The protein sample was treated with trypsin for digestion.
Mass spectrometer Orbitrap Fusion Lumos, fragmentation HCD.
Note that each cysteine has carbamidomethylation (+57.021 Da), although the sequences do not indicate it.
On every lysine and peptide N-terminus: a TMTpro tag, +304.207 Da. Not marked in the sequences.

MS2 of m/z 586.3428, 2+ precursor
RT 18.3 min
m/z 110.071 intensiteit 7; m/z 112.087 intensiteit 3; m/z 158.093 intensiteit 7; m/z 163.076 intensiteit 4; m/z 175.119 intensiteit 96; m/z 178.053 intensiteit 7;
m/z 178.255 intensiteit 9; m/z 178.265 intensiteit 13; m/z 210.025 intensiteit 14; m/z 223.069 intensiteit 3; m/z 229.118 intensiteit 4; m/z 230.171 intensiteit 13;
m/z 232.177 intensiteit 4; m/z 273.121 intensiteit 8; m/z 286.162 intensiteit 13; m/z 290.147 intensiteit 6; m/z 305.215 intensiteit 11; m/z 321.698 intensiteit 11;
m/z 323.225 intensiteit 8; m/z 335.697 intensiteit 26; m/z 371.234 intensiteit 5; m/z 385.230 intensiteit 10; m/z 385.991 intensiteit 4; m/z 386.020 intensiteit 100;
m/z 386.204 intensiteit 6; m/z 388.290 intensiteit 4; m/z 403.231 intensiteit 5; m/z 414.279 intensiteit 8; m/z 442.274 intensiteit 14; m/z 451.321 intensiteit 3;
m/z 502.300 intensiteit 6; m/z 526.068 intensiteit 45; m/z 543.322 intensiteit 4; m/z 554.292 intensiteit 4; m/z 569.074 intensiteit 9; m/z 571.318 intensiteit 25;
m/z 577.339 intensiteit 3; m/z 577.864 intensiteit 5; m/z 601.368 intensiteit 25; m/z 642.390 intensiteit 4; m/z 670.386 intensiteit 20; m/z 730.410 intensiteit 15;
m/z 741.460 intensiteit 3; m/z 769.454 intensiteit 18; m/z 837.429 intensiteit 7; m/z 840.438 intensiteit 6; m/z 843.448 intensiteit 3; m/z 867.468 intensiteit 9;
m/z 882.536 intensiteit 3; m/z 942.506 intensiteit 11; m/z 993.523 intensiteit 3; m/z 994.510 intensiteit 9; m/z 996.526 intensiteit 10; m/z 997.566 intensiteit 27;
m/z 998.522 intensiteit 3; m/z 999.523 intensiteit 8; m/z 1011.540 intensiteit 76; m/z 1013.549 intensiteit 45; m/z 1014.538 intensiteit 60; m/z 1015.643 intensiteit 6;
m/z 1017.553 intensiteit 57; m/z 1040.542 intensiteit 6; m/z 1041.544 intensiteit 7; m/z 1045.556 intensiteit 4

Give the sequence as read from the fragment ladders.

The uncharged mass of the precursor at m/z 586.3428 (2+) is 1170.671 Da.

y ladder (C-terminus first), start = water + proton (19.018):
y1 175.119: +156.101 = R
y2 290.147: +115.028 = D
y3 403.231: +113.084 = L/I
y4 502.300: +99.069 = V
y5 601.368: +99.068 = V
y6 730.410: +129.042 = E
Step from the last y ion to MH+: 441.27 = H with the terminal +304.21

b series, read from the N-terminus, beginning at a proton (1.007):
b1 442.274: +441.267 = H with the terminal +304.21
b2 571.318: +129.044 = E
b3 670.386: +99.068 = V
b4 769.454: +99.068 = V
b5 882.536: +113.082 = L/I
b6 997.566: +115.030 = D
From the final b ion to the full peptide (MH+, water subtracted): 156.10 = R

The peptide in the match is HEVVLDR, at 1170.668 Da by calculation. Caveat: nothing in these steps tells L from I.

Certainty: very strong
Assignments: 175.119 y(1), 290.147 y(2), 403.231 y(3), 502.300 y(4), 601.368 y(5), 730.410 y(6), 442.274 b(1), 571.318 b(2), 670.386 b(3), 769.454 b(4), 385.230 b(4)++, 882.536 b(5), 997.566 b(6), 158.093 y(1)-NH3, 273.121 y(2)-NH3, 386.204 y(3)-NH3, 414.279 a(1), 543.322 a(2), 642.390 a(3), 741.460 a(4), 577.339 parent-H2O++, 110.071 immonium H, 112.087 immonium R-NH3, 305.215 tag ion